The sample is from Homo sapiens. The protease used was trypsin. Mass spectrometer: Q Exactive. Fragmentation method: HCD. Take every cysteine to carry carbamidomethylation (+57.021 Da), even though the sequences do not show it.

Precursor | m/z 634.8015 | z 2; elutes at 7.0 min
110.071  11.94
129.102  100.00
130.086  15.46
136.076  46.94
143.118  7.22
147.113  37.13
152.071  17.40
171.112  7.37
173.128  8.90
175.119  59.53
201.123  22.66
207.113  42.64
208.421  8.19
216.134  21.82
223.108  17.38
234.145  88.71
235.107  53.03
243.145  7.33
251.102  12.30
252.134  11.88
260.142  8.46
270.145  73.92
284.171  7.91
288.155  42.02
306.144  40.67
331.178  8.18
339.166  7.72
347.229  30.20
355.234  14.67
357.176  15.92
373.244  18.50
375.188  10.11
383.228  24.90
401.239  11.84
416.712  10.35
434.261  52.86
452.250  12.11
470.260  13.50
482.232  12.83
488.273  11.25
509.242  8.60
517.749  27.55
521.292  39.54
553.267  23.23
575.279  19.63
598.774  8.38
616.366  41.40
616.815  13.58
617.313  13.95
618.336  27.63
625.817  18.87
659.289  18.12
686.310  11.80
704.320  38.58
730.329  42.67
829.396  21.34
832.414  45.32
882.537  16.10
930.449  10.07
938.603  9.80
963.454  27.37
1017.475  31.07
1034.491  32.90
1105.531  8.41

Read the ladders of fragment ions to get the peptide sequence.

A precursor at m/z 634.8015 with charge 2+ means a neutral mass of 1267.588 Da.

y-ion series, C-terminus onward, starting at 19.018 (water plus a proton):
y1 147.113: +128.095 = K
y? 575.279: +428.166 = residues left unassigned
y? 704.320: +129.041 = E
y? 832.414: +128.094 = K
y? 963.454: +131.040 = M
y? 1034.491: +71.037 = A
y? 1105.531: +71.040 = A
Remaining mass between the last y ion and MH+: 163.06 = Y

b ions read from the N-terminal end; the starting point is a proton (1.007):
b2 235.107: +234.100 = a gap, perhaps A + Y, or F + S, or H + P
b3 306.144: +71.037 = A

Sequence with mass gaps: YAAMKE[428.166 Da]K.

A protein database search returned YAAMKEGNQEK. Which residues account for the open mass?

428.166 Da is GNQE, whose residues add up to 428.166.
Whole peptide: calculated 1267.587 Da, measured 1267.588.

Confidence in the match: 99%
Fragment assignments:
y1-H2O 129.10
b2 235.11
Imm-Y 136.08
y7 832.41
a2 207.11
b3 306.14
y6 704.32
y1 147.11
y9 1034.49
y9++ 517.75
y8 963.45
y10++ 553.27
y5 575.28
y1-NH3 130.09
y8++ 482.23
y6-H2O 686.31
y7++ 416.71
y9-NH3++ 509.24
y10 1105.53
internal AMK 331.18